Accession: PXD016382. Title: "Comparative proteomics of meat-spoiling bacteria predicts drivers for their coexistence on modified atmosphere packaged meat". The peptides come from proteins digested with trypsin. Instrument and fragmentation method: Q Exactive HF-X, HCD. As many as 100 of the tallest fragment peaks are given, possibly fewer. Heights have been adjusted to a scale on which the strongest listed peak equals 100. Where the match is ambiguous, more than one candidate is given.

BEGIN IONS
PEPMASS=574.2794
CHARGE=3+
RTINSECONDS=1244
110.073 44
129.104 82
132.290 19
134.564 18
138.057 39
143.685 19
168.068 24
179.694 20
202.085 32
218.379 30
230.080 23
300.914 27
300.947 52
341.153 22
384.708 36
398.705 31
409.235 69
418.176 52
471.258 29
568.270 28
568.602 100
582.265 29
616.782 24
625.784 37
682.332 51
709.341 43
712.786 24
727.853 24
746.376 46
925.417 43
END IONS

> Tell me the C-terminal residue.
Arginine (R)

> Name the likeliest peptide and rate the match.
NDKLSTHSEGNEPHR (99%)

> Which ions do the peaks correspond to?
imm(H) (110.073), a(2) (202.085), b(2) (230.080), b(3)-NH3 (341.153), b(7)++ (398.705), y(3) (409.235), b(4) (471.258), precursor-H2O+++ (568.270), precursor-NH3+++ (568.602), y(10)++ (582.265), y(11)-H2O++ (616.782), y(11)++ (625.784), y(12)++ (682.332), y(6) (709.341), y(13)++ (746.376), y(8) (925.417)

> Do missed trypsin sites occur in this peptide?
Uncut after K3; total 1.